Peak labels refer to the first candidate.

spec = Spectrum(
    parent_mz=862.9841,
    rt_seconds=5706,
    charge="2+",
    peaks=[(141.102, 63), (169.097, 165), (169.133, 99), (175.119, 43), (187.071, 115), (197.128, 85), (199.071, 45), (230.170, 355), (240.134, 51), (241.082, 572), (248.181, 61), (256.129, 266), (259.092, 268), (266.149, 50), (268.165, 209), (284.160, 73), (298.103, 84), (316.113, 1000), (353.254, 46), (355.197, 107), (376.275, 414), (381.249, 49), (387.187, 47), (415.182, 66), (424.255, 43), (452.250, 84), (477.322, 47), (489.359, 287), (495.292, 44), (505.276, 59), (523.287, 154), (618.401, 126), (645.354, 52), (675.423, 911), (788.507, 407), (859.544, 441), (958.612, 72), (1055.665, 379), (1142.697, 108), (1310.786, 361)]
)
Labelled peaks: 376.275 y1, 489.359 y2, 618.401 y3, 675.423 y4, 788.507 y5, 859.544 y6, 958.612 y7, 1055.665 y8, 1142.697 y9, 1310.786 y11, 259.092 b2, 316.113 b3, 415.182 b4, 241.082 b2-H2O, 298.103 b3-H2O, 387.187 a4, 141.102 int(PA-CO), 169.097 int(PA), 169.133 int(VP-CO), 187.071 int(EG), 197.128 int(VP), 256.129 int(PAS), 266.149 int(SPV-H2O), 268.165 int(VPA), 284.160 int(SPV), 355.197 int(VPAS), 381.249 int(PVAI), 452.250 int(PASPV), 523.287 int(PASPVA), 230.170 whole tag
Leading candidate: (ac)-SEGVPASPVAIGEIK(tmt) - uncertain; or (ac)-SEGVPASPVAIGELK(tmt) - uncertain
Mass alone cannot separate the I and L versions.
Precursor neutral mass: 1723.954 Da

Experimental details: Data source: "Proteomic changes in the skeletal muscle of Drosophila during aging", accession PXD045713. The origin of the sample is Drosophila melanogaster. Recorded for this sample: run type: fraction series; strain: w1118; material: thorax (skeletal muscle), male; mixed conditions: age 1 week and 8 weeks; fraction: 9. The enzyme used for digestion was trypsin. Instrument used: Orbitrap Fusion. Fragmentation used: HCD.